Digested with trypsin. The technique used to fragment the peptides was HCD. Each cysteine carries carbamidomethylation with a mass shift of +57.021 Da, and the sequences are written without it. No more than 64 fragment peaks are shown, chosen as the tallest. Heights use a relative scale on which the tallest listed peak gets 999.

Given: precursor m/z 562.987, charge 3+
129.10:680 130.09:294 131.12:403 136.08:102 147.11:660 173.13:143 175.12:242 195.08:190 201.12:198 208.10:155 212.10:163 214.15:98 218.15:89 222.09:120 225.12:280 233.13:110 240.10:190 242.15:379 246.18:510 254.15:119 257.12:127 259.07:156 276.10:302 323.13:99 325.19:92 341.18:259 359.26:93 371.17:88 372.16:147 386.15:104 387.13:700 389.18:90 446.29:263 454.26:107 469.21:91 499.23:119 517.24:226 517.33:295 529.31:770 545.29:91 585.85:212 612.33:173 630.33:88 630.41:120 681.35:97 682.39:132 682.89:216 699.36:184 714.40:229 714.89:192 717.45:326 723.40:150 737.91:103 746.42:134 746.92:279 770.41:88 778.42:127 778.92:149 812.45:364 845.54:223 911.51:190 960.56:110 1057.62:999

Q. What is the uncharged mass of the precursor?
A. First m/z − 1.00728, then × 3: 1685.939 Da.

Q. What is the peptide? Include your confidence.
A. IQQM(ox)LPDKSIASLVK (very strong, 98%)

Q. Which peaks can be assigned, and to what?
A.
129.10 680 y_1-H2O
130.09 294 y_1-NH3
131.12 403 unknown
136.08 102 unknown
147.11 660 y_1
173.13 143 internal SI-CO
175.12 242 unknown
195.08 190 unknown
201.12 198 internal SI
208.10 155 unknown
212.10 163 unknown
214.15 98 a_2
218.15 89 unknown
222.09 120 unknown
225.12 280 b_2-NH3
233.13 110 unknown
240.10 190 unknown
242.15 379 b_2
246.18 510 y_2
254.15 119 unknown
257.12 127 internal QQ
259.07 156 unknown
276.10 302 internal QM(ox)
323.13 99 unknown
325.19 92 unknown
341.18 259 internal PDK
359.26 93 y_3
371.17 88 unknown
372.16 147 unknown
386.15 104 unknown
387.13 700 unknown
389.18 90 internal QM(ox)L
446.29 263 y_4
454.26 107 internal LPDK
469.21 91 unknown
499.23 119 b_4-H2O
517.24 226 b_4
517.33 295 y_5
529.31 770 y_10^2
545.29 91 unknown
585.85 212 y_11^2
612.33 173 internal PDKSIA
630.33 88 b_5
630.41 120 y_6
681.35 97 unknown
682.39 132 unknown
682.89 216 unknown
699.36 184 unknown
714.40 229 y_13-H2O^2
714.89 192 y_13-NH3^2
717.45 326 y_7
723.40 150 y_13^2
737.91 103 unknown
746.42 134 unknown
746.92 279 unknown
770.41 88 unknown
778.42 127 y_14-H2O^2
778.92 149 y_14-NH3^2
812.45 364 unknown
845.54 223 y_8
911.51 190 unknown
960.56 110 y_9
1057.62 999 y_10

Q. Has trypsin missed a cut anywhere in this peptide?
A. It contains 1, located after K8.